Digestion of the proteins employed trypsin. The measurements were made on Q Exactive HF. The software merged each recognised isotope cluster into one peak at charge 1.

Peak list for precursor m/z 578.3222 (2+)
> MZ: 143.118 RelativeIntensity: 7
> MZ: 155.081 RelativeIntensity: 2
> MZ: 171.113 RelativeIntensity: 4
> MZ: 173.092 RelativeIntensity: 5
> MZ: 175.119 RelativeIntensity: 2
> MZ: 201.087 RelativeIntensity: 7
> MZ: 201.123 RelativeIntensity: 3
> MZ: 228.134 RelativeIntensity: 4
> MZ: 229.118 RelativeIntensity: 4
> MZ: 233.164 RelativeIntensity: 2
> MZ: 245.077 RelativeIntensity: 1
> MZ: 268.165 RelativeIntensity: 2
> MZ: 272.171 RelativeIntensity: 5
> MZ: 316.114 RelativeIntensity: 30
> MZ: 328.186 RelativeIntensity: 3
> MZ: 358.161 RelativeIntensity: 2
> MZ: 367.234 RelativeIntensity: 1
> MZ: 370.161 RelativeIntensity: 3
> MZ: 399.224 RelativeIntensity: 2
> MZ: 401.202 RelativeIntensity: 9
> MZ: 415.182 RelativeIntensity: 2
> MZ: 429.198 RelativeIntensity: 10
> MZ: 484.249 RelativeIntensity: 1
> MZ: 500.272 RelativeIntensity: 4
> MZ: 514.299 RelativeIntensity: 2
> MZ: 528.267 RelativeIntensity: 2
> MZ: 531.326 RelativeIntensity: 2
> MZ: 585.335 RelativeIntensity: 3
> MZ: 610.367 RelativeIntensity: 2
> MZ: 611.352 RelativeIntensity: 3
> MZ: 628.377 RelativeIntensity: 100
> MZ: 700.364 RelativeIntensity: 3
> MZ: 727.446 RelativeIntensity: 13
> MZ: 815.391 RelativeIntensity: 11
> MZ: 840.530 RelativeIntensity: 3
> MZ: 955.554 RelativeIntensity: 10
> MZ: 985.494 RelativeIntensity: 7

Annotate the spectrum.
y1 (175.119) | y5 (531.326) | y6 (628.377) | y7 (727.446) | y8 (840.530) | y9 (955.554) | b2 (201.087) | b3 (316.114) | b4 (429.198) | b5 (528.267) | y5-NH3 (514.299) | y6-H2O (610.367) | y6-NH3 (611.352) | a2 (173.092) | a4 (401.202) | a5 (500.272) | int. GL-CO (143.118) | int. PG (155.081) | int. GL (171.113) | int. DL-CO (201.123) | int. DL (229.118) | int. ED (245.077) | int. PGL (268.165) | int. DLV (328.186) | int. EDL (358.161) | int. LVPG (367.234)

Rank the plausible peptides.
AEDLVPGLVSR [99%]

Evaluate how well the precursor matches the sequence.
The theoretical value, m/z 578.3220, yields a relative error of +0.3 ppm.

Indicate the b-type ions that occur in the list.
b2, b3, b4 and b5.

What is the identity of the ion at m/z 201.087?
The identity of the m/z 201.087 peak is b2: the first 2 residues (AE), charge 1+.

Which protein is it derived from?
tRNA (uracil-5-)-methyltransferase homolog A (Trmt2a, Q8BNV1), residues 479 to 489.